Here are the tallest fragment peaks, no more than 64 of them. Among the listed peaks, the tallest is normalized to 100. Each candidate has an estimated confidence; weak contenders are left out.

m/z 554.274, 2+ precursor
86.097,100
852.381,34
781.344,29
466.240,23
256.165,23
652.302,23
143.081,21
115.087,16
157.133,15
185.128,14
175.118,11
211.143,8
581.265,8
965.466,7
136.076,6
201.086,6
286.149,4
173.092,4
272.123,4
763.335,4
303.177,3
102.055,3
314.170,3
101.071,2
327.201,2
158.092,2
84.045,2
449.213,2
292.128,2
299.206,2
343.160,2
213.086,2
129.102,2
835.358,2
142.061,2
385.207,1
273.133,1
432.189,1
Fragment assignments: 175.118 y1 +R; 303.177 y2 +Q; 466.240 y3 +Y; 581.265 y4 +D; 652.302 y5 +A; 781.344 y6 +E; 852.381 y7 +A; 965.466 y8 +L; 143.081 b2 +AA; 256.165 b3 +L; 327.201 b4 +A; 158.092 y1-NH3; 286.149 y2-NH3; 449.213 y3-NH3; 763.335 y6-H2O; 835.358 y7-NH3; 115.087 a2; 299.206 a4; 157.133 int AL-CO; 173.092 int AE-CO; 185.128 int AL; 201.086 int AE; 272.123 int AEA; 292.128 int YQ; 314.170 int LAE; 385.207 int ALAE; 84.045 E-H2O immonium; 86.097 L/I immonium; 101.071 Q immonium; 102.055 E immonium; 136.076 Y immonium
Candidate: AALAEADYQR - 99%
Modifications: none; Molecular formula: C47H74N14O17; Explained intensity: 96%; Backbone bonds with an ion: 8 of 9; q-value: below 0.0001; From protein: Myomesin-2 isoform X1 (myom2b, A0AC58H3X5); Position in protein: 1071-1080; Organism: Danio rerio

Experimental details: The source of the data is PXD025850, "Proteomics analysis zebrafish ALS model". Derived from Danio rerio. Experimental condition: material: whole larvae; time: 6 days post fertilization. The enzyme used for digestion was trypsin. The experiment used Q Exactive as its mass spectrometer.